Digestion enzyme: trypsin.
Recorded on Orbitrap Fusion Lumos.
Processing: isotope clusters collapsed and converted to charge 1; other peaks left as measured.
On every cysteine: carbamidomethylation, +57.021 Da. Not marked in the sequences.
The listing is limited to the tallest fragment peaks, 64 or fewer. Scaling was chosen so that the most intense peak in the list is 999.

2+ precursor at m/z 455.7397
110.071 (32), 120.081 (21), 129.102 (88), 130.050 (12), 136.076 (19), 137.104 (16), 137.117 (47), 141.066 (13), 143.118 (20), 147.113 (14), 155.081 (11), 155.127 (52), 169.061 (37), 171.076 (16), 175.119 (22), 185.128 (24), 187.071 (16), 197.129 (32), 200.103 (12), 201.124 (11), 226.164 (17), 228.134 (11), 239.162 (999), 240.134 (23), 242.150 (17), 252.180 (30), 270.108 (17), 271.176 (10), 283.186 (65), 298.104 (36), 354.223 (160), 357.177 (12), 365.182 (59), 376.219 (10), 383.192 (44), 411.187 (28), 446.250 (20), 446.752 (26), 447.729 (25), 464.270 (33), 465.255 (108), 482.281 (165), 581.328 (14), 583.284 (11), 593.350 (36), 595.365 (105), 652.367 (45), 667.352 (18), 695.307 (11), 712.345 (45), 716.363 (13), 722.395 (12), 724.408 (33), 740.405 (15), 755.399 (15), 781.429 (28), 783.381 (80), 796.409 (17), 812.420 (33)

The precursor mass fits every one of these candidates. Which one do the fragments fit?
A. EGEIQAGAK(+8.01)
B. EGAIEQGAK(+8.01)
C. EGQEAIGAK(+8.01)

A.

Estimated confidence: 99%
Ion assignments:
- y1-H2O, 137.117
- y1, 155.127
- b2-H2O, 169.061
- b2, 187.071
- int. AGA, 200.103
- y2, 226.164
- y3, 283.186
- b3-H2O, 298.104
- y4, 354.223
- b4-H2O, 411.187
- y5-NH3, 465.255
- y5, 482.281
- y6, 595.365
- y7, 724.408
- y8, 781.429